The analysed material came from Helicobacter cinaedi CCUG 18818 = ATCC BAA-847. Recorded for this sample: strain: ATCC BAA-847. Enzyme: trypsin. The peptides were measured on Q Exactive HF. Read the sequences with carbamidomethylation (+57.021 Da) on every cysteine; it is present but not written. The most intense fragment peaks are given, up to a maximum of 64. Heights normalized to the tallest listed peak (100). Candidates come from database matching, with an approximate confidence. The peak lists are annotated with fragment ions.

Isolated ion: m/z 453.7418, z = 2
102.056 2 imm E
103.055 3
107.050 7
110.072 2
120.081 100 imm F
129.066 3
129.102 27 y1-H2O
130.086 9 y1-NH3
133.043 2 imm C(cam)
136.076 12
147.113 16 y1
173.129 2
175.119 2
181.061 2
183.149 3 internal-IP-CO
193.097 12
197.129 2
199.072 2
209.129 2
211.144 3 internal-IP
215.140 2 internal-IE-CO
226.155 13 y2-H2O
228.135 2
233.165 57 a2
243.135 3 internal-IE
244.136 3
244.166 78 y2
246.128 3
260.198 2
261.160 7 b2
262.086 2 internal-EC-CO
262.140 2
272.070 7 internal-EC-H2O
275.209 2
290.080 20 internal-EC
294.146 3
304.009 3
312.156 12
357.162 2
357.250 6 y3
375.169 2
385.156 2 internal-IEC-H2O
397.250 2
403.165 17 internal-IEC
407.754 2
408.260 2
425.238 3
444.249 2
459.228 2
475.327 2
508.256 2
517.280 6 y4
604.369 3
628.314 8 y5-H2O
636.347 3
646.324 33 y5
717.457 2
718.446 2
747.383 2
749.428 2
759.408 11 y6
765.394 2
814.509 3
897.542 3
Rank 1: FIECIPK [0.99]
Elemental formula: C42H67N9O11S
Calculated monoisotopic mass: 905.4681 Da
Mass error: +1.1 ppm
Cleavages seen: 6 of 6
Source protein: 3-octaprenyl-4-hydroxybenzoate carboxy-lyase (ubiD, A0AAI8MMD2)
Residues: 22-28
Organism: Helicobacter cinaedi
Measured neutral mass: 905.469 Da